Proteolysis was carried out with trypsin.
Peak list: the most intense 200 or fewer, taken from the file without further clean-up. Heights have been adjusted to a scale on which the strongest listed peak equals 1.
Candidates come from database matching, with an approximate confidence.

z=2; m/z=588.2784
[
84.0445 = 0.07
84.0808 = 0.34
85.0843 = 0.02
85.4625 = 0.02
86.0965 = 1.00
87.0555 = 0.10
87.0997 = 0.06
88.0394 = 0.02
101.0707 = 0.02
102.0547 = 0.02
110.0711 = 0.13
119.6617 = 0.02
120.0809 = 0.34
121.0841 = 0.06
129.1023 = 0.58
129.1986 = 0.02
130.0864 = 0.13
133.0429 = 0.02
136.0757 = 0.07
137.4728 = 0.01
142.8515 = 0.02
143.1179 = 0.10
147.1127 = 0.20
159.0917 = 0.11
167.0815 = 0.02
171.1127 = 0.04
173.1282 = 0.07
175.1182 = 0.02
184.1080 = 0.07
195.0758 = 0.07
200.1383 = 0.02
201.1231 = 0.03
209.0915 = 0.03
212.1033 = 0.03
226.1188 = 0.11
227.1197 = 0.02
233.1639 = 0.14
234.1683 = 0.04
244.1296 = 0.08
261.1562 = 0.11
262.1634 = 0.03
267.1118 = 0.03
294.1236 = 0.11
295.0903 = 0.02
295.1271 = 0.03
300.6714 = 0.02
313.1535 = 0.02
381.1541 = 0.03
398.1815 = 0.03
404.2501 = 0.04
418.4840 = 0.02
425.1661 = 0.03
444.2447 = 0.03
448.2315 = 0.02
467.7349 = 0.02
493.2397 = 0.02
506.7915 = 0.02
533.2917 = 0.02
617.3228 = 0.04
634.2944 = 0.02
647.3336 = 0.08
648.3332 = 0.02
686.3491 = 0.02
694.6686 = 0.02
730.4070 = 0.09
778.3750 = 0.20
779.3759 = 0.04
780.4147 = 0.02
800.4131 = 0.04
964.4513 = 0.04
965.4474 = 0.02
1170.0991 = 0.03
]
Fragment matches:
147.1127 y_1 +K
404.2501 y_4 +SGI
533.2917 y_5 +E
647.3336 y_6 +N
778.3750 y_7 +M
964.4513 y_8 +W
212.1033 b_2 +NP
398.1815 b_3 +W
129.1023 y_1-H2O
130.0864 y_1-NH3
195.0758 b_2-NH3
381.1541 b_3-NH3
87.0555 a_1
184.1080 a_2
143.1179 int(GI-CO)
171.1127 int(GI)
84.0445 imm. E-H2O
84.0808 imm. K-NH3
86.0965 imm. L/I
102.0547 imm. E
159.0917 imm. W
85.0843 imm. K-NH3 isotope
87.0997 imm. L/I isotope
648.3332 y_6 isotope
779.3759 y_7 isotope
965.4474 y_8 isotope
Hits:
1. NPWMNESGIK, 99%
Modifications: none
Molecular formula: C51H78N14O16S
Error: -1.6 ppm
Matched intensity: 62%
Cleavages seen: 6 of 9
Protein match: Translation initiation factor IF-2 (infB, P55972)
Residues: 336-345
Protein's organism: Helicobacter pylori
Order not shown by the fragments: N1-P2, S7-I9
Probable co-eluting peptide: LSDKLENINK [z=2] - b_2 201.1231, y_2 261.1562, b_4 444.2447, y_5 617.3228, y_6 730.4070, b_7 800.4131